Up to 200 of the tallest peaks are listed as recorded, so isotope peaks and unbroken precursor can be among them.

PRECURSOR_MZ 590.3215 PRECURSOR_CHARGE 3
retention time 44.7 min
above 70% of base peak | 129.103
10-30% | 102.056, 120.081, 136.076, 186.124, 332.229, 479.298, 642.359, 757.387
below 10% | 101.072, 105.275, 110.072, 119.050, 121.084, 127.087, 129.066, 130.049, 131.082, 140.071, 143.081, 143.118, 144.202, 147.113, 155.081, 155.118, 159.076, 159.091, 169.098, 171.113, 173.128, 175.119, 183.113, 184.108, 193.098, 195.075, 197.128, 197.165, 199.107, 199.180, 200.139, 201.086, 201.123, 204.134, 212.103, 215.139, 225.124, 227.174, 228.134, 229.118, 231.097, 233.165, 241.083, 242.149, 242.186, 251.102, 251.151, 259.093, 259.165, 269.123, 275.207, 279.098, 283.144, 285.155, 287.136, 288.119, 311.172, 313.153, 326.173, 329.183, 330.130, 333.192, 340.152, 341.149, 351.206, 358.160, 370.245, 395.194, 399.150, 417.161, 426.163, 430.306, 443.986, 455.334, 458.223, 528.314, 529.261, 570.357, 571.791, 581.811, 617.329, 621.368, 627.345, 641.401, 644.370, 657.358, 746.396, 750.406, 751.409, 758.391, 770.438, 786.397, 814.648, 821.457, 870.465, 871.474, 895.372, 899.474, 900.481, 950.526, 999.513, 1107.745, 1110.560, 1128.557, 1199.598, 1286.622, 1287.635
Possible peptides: {"LKAGISAEEIDYFGKK": "confident"}
Calculated monoisotopic mass: 1767.9407 Da
Intensity explained: 65%
Peaks accounted for:
imm E: 102.056
imm F: 120.081
imm F iso1: 121.084
y1-H2O+: 129.103
imm Y: 136.076
y1+: 147.113
b5-H2O++: 233.165
int. AGI: 242.149
b2+: 242.186
y2+: 275.207
int. SAE: 288.119
int. AGIS: 329.183
int. AEE: 330.130
y3+: 332.229
int. FGK: 333.192
int. EID-H2O: 340.152
int. EID: 358.160
b4+: 370.245
int. SAEE: 417.161
int. DYF: 426.163
y4+: 479.298
b6+: 570.357
b7+: 641.401
y5+: 642.359
y6+: 757.387
y6+ iso1: 758.391
b8+: 770.438
y7+: 870.465
y7+ iso1: 871.474
b9+: 899.474
b9+ iso1: 900.481
y8+: 999.513
b11-NH3+: 1110.560
y9+: 1128.557
y10+: 1199.598
y11+: 1286.622
y11+ iso1: 1287.635

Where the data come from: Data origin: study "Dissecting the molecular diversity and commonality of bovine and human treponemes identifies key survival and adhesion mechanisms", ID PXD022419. Conditions of this sample: material: cell pellet. Digested with trypsin. What were the spectra measured on? Q Exactive.